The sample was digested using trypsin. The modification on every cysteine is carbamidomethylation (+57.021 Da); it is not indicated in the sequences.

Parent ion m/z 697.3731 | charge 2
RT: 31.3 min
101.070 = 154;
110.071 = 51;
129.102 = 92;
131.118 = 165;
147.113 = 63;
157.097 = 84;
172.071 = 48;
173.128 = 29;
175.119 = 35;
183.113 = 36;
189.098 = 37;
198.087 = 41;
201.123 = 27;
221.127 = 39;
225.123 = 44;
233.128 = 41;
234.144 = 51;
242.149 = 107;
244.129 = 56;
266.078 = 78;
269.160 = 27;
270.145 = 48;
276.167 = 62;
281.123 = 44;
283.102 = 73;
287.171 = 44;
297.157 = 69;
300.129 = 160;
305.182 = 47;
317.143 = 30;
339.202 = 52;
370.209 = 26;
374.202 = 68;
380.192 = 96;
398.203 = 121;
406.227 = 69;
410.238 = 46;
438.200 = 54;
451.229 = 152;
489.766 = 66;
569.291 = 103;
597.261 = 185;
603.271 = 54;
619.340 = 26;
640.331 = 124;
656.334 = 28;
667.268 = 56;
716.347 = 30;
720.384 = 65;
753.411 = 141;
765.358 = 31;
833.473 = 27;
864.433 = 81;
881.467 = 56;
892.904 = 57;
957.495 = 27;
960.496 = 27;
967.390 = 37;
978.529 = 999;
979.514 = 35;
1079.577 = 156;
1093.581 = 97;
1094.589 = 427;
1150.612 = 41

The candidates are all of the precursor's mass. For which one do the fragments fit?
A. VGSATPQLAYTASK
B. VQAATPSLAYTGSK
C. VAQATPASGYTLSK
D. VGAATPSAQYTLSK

Choice A, VGSATPQLAYTASK. Per candidate, the matched b and y ions number 14 for A, 3 for B, 3 for C and 3 for D.

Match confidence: secure
Marked peaks:
y1 147.11
y2 234.14
y3 305.18
y4 406.23
y5 569.29
y6 640.33
y7 753.41
y8 881.47
y9 978.53
y9^2+ 489.77
y10 1079.58
y11 1150.61
b2 157.10
b3 244.13
y3-H2O 287.17
y8-NH3 864.43
b4-H2O 297.16
b5-H2O 398.20
a2 129.10
internal QL 242.15
internal ATP 270.15
internal GSAT 317.14
internal PQL 339.20
internal PQLA 410.24
imm(Q) 101.07